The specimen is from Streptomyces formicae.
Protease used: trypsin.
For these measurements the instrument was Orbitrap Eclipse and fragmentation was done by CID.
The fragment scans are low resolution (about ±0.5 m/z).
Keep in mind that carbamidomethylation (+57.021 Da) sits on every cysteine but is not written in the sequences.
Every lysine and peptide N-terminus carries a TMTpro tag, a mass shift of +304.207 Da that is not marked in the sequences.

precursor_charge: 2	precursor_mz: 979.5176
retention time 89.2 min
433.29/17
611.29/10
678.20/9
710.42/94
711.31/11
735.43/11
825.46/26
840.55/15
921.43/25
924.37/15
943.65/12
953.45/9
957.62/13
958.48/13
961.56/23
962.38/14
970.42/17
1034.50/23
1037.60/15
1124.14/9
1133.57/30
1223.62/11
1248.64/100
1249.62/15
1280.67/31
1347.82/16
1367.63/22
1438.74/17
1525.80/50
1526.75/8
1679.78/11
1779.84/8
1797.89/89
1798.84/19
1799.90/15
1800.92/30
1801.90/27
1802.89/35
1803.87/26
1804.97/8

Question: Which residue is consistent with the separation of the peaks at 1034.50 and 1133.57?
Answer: Subtraction gives 99.07, which matches the residue mass of valine (V) (99.07).

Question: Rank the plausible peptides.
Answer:
1) QSASGWLVDVTFTSR, firm

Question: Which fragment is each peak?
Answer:
433.29: b_1
611.29: y_5
710.42: y_6
711.31: y_6 isotope
735.43: b_5
825.46: y_7
921.43: b_6
924.37: y_8
970.42: precursor-H2O^2
1034.50: b_7
1037.60: y_9
1133.57: b_8
1223.62: y_10
1248.64: b_9
1249.62: b_9 isotope
1280.67: y_11
1347.82: b_10
1367.63: y_12
1438.74: y_13
1525.80: y_14
1526.75: y_14 isotope
1679.78: b_13-NH3

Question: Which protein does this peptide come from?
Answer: Protein-export membrane protein SecD (KY5_0190c, A0A291Q132), residues 107 to 121.

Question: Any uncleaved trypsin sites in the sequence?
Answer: No missed cleavages.

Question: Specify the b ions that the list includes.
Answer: b1, b5, b6, b7, b8, b9 and b10.

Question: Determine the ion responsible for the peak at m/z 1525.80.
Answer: Ion: y_14. m/z: 1525.80. Corresponds to the last 14 residues (SASGWLVDVTFTSR), charge 1+.